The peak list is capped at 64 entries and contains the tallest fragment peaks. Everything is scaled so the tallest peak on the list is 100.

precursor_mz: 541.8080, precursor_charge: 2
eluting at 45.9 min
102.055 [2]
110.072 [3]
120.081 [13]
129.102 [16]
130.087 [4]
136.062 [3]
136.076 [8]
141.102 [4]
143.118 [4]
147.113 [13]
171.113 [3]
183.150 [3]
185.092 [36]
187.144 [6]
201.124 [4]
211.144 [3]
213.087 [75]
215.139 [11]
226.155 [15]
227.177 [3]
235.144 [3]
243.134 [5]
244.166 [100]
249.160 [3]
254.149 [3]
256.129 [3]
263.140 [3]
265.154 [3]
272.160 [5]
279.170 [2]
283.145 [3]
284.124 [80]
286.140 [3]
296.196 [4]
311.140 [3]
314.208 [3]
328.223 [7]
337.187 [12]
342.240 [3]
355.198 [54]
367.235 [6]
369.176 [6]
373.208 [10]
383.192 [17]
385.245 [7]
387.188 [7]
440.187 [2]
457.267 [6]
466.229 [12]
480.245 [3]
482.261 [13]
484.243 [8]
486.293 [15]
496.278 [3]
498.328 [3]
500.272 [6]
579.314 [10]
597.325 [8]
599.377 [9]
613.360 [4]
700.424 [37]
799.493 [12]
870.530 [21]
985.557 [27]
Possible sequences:
* PDAVTIIEPK: high
Chemical formula: C49H83N11O16; Theoretical neutral mass: 1081.6019 Da; Precursor mass error: -0.4 ppm; Explained intensity: 85%; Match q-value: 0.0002; Protein match: Small ribosomal subunit protein uS3 (RPS3, P05750); Species: Saccharomyces cerevisiae; Neutral mass: 1081.601 Da; Residues whose order the peaks leave open: none
Annotated peaks: 147.113 (y1), 244.166 (y2), 373.208 (y3), 486.293 (y4), 599.377 (y5), 700.424 (y6), 799.493 (y7), 870.530 (y8), 985.557 (y9), 213.087 (b2), 284.124 (b3), 383.192 (b4), 484.243 (b5), 597.325 (b6), 129.102 (y1-H2O), 130.087 (y1-NH3), 226.155 (y2-H2O), 355.198 (y3-H2O), 466.229 (b5-H2O), 579.314 (b6-H2O), 185.092 (a2), 256.129 (a3), 143.118 (internal-AV-CO), 171.113 (internal-AV), 187.144 (internal-TI-CO), 201.124 (internal-VT), 215.139 (internal-TI), 227.177 (internal-II), 243.134 (internal-IE), 254.149 (internal-AVT-H2O), 272.160 (internal-AVT), 286.140 (internal-DAV), 296.196 (internal-VTI-H2O), 314.208 (internal-VTI), 328.223 (internal-TII), 385.245 (internal-AVTI), 387.188 (internal-DAVT), 457.267 (internal-TIIE), 102.055 (immonium E)

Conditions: The sample was obtained from Saccharomyces cerevisiae. Experimental condition: material: affinity-purified protein complexes from cell lysate; medium: YPD rich medium; time: grown to OD600 1.0; extract: anti-FLAG or IgG bead affinity purification, on-bead trypsin digest. The proteins underwent trypsin digestion. Spectra from Q Exactive HF, fragmentation method HCD.